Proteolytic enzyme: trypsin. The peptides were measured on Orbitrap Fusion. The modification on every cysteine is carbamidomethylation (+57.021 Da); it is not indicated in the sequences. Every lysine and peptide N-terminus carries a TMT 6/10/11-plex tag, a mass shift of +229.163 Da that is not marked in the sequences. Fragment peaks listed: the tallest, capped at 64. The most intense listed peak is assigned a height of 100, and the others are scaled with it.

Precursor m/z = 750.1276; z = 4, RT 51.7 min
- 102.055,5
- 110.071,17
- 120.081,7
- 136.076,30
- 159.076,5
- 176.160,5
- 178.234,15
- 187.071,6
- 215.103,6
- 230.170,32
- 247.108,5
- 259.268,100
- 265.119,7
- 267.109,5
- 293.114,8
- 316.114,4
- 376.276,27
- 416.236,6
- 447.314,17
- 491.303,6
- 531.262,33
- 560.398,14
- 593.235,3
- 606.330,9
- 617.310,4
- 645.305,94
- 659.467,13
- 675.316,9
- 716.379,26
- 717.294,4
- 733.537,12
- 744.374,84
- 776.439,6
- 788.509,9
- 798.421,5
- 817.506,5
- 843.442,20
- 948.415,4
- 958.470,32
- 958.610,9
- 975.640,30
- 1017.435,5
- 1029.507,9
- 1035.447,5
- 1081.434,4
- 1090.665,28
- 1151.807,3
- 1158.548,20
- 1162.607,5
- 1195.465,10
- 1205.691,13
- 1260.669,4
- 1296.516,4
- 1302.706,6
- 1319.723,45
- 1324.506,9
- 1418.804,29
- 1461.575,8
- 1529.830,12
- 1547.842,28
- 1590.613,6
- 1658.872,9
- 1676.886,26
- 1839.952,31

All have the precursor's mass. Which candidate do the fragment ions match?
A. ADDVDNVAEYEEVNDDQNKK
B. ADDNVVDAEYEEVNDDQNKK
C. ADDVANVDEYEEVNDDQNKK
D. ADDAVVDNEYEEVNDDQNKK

Choice B (ADDNVVDAEYEEVNDDQNKK).

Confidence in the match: confident
Assigned peaks: {"645.305": "b4", "744.374": "b5", "1319.723": "y7", "531.262": "b3", "958.470": "b7", "230.170": "whole tag", "1839.952": "y11", "975.640": "y4", "136.076": "imm. Y", "1418.804": "y8", "1090.665": "y5", "1547.842": "y9", "376.276": "y1", "1676.886": "y10", "716.379": "a5", "843.442": "b6", "1158.548": "b9", "1205.691": "y6", "1529.830": "y9-H2O", "733.537": "y2", "958.610": "y4-NH3", "1029.507": "b8", "1658.872": "y10-H2O", "293.114": "internal-EY", "265.119": "internal-EY-CO", "215.103": "internal-VD", "416.236": "b2", "1302.706": "y7-NH3", "187.071": "internal-DA", "159.076": "internal-DA-CO", "102.055": "imm. E", "617.310": "a4", "316.114": "internal-DAE"}